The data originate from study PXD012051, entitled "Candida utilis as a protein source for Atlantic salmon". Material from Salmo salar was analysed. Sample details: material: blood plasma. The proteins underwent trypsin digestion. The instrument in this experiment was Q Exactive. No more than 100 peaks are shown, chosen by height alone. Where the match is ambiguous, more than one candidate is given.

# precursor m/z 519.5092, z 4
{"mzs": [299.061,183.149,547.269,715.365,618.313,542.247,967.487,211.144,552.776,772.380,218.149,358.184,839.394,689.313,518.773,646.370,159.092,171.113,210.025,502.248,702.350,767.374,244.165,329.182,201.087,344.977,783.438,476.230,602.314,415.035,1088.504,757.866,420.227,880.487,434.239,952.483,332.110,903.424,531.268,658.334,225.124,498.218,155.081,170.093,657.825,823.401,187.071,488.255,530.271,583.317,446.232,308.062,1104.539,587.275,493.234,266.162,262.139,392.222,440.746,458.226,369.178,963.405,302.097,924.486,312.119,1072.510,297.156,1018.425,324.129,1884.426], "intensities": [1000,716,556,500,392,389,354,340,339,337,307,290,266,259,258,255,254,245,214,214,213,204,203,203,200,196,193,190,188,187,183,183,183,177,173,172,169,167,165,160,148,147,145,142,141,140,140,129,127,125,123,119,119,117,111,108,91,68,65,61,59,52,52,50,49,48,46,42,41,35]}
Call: VAPLSEDFKGQMGPAAEEAK, probability 90%
Monoisotopic mass: 2074.0041 Da
Error: +1.7 ppm
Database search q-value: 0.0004
Stretches of unproven order: V1-A2, P3-K9, G10-Q11, A19-K20
Fragment annotation:
| m/z | ion |
|---|---|
| 218.149 | y2 |
| 476.230 | y4 |
| 547.269 | y5 |
| 618.313 | y6 |
| 715.365 | y7 |
| 358.184 | y7^2+ |
| 772.380 | y8 |
| 903.424 | y9 |
| 1088.504 | y11 |
| 171.113 | b2 |
| 329.182 | y3-18 |
| 458.226 | y4-18 |
| 297.156 | int. GPAA |
| 332.110 | int. SED |
| 369.178 | int. PAAE |
| 498.218 | int. PAAEE |
| 542.247 | int. PLSED |
| 689.313 | int. PLSEDF |
Likely interfering peptide: LQDGEEAEVHKEFETWK [z=4] - y3 434.239, y6 839.394, y7 967.487, y8 1104.539